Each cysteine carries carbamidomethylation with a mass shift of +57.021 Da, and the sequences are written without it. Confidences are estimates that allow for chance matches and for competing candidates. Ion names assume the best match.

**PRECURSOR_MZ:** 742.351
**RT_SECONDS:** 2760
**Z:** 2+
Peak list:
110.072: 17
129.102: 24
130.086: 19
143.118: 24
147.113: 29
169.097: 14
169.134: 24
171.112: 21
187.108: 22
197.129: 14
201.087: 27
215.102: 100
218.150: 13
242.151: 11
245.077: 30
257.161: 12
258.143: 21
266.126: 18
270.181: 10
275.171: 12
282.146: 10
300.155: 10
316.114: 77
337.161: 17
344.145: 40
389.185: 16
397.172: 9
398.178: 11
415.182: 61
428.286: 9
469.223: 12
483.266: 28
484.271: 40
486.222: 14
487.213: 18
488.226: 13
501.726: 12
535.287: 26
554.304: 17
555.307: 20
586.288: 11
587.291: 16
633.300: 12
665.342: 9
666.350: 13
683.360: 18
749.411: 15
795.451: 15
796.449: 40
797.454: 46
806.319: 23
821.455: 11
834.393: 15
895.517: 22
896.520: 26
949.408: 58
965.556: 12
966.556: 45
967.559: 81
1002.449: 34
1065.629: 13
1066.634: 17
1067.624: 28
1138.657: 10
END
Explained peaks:
y1 +K	147.113
y2 +Q	275.171
y4 +PY	535.287
b6	834.393
b7 +D	949.408
y1-H2O	129.102
y1-NH3	130.086
y2-H2O	257.161
y2-NH3	258.143
Top hit: RNWYVDDPYQK
P(correct): 90%
Also possible: -
Matched intensity: 14%; Backbone bonds with an ion: 4 of 10; Taxon: Homo sapiens; Precursor neutral mass: 1482.687 Da

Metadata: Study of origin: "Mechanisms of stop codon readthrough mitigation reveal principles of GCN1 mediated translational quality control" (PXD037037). The study covers Caenorhabditis elegans and Homo sapiens. Protease for the digest: trypsin. Instrument: Q Exactive HF, HCD.